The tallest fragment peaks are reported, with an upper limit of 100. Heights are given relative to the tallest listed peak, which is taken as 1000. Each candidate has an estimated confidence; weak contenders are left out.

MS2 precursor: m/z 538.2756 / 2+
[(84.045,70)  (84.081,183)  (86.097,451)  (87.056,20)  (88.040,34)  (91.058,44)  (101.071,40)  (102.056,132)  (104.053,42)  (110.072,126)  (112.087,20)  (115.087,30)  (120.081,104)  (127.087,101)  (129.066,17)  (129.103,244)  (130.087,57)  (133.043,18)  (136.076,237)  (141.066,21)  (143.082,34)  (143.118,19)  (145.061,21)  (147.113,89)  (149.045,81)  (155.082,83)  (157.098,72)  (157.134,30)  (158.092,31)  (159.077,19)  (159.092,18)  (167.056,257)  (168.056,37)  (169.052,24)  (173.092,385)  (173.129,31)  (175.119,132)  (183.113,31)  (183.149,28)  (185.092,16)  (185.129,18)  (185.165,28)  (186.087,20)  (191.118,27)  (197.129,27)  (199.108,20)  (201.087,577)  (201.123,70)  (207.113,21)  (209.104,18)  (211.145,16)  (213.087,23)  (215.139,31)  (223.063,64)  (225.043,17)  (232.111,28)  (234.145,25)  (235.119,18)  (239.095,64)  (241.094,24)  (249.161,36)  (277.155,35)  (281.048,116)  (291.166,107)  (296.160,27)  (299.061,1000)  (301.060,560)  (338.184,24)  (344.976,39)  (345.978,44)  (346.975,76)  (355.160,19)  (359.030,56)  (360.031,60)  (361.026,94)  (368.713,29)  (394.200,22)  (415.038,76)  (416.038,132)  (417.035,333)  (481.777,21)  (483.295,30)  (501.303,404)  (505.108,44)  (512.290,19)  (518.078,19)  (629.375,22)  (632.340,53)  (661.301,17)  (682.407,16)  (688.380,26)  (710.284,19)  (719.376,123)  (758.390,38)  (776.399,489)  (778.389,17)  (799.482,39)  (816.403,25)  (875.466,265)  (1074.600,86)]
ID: AEVGSMPIGSK (99%)
Molecular formula: C45H78N12O16S; Monoisotopic mass: 1074.5379 Da; Precursor error: -1.2 ppm; Intensity explained: 41%; Bonds covered: 8 of 10
Peak identities:
b2 201.087
y8 776.399
imm(L/I) 86.097
y5 501.303
a2 173.092
y9 875.466
y1-H2O 129.103
imm(K-NH3) 84.081
imm(E) 102.056
y7 719.376
y3 291.166
y1 147.113
imm(E-H2O) 84.045
y1-NH3 130.087
y6 632.340
imm(M) 104.053
y8-H2O 758.390
y5-H2O 483.295
y2 234.145

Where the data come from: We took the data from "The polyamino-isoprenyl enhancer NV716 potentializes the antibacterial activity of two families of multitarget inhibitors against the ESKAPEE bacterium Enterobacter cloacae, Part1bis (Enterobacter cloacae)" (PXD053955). Sample: Enterobacter cloacae. Experimental condition: strain: ATCC 23355; material: cell lysate; extract: streptavidin enrichment of click-labelled proteins. Proteolysis was carried out with trypsin. Instrument used: Q Exactive Plus. The peak lists were processed by MaxQuant, which moves fragments of known charge to their 1+ m/z.